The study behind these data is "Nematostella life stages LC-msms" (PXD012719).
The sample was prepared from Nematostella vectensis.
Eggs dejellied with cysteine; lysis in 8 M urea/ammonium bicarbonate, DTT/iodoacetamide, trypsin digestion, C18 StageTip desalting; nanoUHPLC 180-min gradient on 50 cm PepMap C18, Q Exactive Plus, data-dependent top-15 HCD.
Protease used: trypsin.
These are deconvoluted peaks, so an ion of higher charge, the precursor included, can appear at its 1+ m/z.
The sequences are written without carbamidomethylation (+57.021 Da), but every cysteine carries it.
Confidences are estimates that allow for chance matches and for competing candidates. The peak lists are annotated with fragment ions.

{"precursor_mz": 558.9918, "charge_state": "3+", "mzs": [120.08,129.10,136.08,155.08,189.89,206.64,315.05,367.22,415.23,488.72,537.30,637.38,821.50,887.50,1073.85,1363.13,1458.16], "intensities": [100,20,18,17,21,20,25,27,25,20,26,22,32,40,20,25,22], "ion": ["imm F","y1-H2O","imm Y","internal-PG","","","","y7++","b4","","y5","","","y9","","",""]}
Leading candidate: FLPGFLLPGPVGYIGK
How sure: 90%
Mods: none | Elemental formula: C85H127N17O18 | Calculated monoisotopic mass: 1673.9545 Da | Mass error: -0.6 ppm | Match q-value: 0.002 | Source protein: Protein PTHB1 (NEMVEDRAFT_v1g10499, A7STA0) | Protein positions: 170-185 | Observed mass: 1673.954 Da | Order not shown by the fragments: F1-G4, F5-L7, P8-G9, P10-V11, G12-K16